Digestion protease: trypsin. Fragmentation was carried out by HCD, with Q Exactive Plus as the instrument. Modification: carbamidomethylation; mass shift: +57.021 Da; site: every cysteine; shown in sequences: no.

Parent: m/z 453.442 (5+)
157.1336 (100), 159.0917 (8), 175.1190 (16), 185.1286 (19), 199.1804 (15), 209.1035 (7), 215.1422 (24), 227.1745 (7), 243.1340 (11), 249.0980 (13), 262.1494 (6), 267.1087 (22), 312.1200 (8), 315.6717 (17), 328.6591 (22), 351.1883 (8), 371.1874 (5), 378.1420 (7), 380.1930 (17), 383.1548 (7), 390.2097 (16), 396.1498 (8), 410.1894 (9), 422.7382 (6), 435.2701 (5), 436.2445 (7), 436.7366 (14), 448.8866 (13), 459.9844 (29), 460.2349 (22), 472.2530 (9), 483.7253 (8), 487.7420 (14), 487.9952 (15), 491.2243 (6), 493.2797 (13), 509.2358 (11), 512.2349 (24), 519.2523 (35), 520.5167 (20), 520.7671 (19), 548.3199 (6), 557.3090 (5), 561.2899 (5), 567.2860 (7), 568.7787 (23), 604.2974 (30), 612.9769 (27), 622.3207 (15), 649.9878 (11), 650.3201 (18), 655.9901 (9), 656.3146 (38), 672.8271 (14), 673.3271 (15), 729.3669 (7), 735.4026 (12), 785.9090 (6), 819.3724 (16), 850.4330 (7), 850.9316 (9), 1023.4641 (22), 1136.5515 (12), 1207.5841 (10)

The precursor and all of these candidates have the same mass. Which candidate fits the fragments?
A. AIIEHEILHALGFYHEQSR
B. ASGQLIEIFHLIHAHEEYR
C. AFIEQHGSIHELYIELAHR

A fits best.

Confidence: 99%
Peaks accounted for: 157.1336: a(2), 175.1190: y(1), 185.1286: b(2), 199.1804: int(II-28), 209.1035: int(HA), 227.1745: int(II), 243.1340: int(IE), 249.0980: int(EH-18), 262.1494: y(2), 267.1087: int(EH), 328.6591: y(5)^2, 378.1420: int(EHE-18), 380.1930: int(IEH), 390.2097: y(3), 396.1498: int(EHE), 410.1894: y(6)^2, 435.2701: int(ILHA), 448.8866: y(11)^3, 483.7253: y(7)^2, 493.2797: int(IIEH), 509.2358: int(IEHE), 512.2349: y(8)^2, 519.2523: y(4), 567.2860: y(14)^3, 568.7787: y(9)^2, 604.2974: y(10)^2, 612.9769: y(15)^3, 655.9901: y(16)^3, 656.3146: y(5), 672.8271: y(11)^2, 673.3271: y(11)^2 13C, 729.3669: y(12)^2, 785.9090: y(13)^2, 819.3724: y(6), 850.4330: y(14)^2, 850.9316: y(14)^2 13C, 1023.4641: y(8), 1136.5515: y(9), 1207.5841: y(10)